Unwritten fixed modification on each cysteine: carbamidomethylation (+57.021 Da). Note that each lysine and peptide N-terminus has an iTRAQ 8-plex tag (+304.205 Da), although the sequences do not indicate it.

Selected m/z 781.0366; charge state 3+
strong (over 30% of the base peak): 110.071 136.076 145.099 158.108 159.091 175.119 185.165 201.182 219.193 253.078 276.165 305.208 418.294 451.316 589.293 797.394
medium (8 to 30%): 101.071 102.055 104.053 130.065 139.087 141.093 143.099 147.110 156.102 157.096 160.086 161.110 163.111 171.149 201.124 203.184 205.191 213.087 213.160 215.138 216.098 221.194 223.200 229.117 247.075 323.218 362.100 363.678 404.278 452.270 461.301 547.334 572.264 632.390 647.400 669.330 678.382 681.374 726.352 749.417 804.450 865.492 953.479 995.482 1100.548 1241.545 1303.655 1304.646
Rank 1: IEMAMDMDFGVAHPSETR - secure
Modified residues: only the fixed ones
Elemental formula: C92[13C]7H157N26[15N]O32S3
Precursor mass error: +1.0 ppm
Cleavages seen: 12 of 17
Protein: Uncharacterized protein (C7M84_000313, A0A423TWU9)
Taxon: Penaeus vannamei
Residues whose order the peaks leave open: M5-D6, M7-D8, G10-V11, P14-E16
Identified fragments:
- 175.119: y1 +R
- 276.165: y2 +T
- 589.293: y5 +PSE
- 726.352: y6 +H
- 363.678: y6^2
- 797.394: y7 +A
- 953.479: y9 +GV
- 1100.548: y10 +F
- 418.294: b1 +I
- 547.334: b2 +E
- 678.382: b3 +M
- 749.417: b4 +A
- 995.482: b6 +MD
- 1241.545: b8 +MD
- 572.264: y5-NH3
- 362.100: int(DMD)
- 102.055: immonium E
- 104.053: immonium M
- 110.071: immonium H

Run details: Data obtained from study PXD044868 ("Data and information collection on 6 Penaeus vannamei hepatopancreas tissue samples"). The origin of the sample is Penaeus vannamei. Shrimp (Penaeus vannamei) were injected with dsRNA against interferon regulatory factor (PvIRF) or control EGFP dsRNA, then infected with white spot syndrome virus 12 h later. Hepatopancreas was collected 12 h after infection, pooled into three subgroups per group, and profiled by iTRAQ quantitative proteomics. Conditions of this sample: material: hepatopancreas; treatment: white spot syndrome virus infection; time: 12 h post infection. Proteins were proteolysed with trypsin. The mass spectrometer was Q Exactive HF.